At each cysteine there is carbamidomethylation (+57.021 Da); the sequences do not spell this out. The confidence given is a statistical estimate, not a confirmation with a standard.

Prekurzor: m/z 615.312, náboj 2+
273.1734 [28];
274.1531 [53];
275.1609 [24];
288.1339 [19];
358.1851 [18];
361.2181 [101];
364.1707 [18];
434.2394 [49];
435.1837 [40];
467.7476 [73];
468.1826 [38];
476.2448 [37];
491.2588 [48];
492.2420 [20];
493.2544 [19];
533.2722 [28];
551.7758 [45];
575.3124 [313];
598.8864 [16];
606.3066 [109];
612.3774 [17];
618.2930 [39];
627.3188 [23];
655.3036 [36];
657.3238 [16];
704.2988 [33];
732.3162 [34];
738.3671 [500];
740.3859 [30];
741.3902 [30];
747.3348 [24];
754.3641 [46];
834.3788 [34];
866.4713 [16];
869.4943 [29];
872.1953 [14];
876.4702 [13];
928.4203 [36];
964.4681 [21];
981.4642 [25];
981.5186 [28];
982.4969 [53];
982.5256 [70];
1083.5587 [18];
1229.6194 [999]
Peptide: FTDKYVDSVR
Confidence in the match: near certain
Modified residues: none | Formula: C55H84N14O18 | Backbone bonds with an ion: 6 of 9 | Precursor neutral mass: 1228.609 Da
Assigned peaks:
m/z 361.2181: y3 +SVR
m/z 476.2448: y4 +D
m/z 575.3124: y5 +V
m/z 738.3671: y6 +Y
m/z 866.4713: y7 +K
m/z 491.2588: y8^2 +D
m/z 492.2420: b4
m/z 655.3036: b5 +Y
m/z 754.3641: b6 +V
m/z 964.4681: y8-17
m/z 533.2722: y9-17^2
m/z 606.3066: parent-18^2
m/z 1229.6194: parent

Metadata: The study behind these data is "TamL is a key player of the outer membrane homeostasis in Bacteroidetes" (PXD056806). organism=Flavobacterium johnsoniae. Conditions of this sample: medium: CYE medium. Digest: trypsin. Source instrument: timsTOF Pro.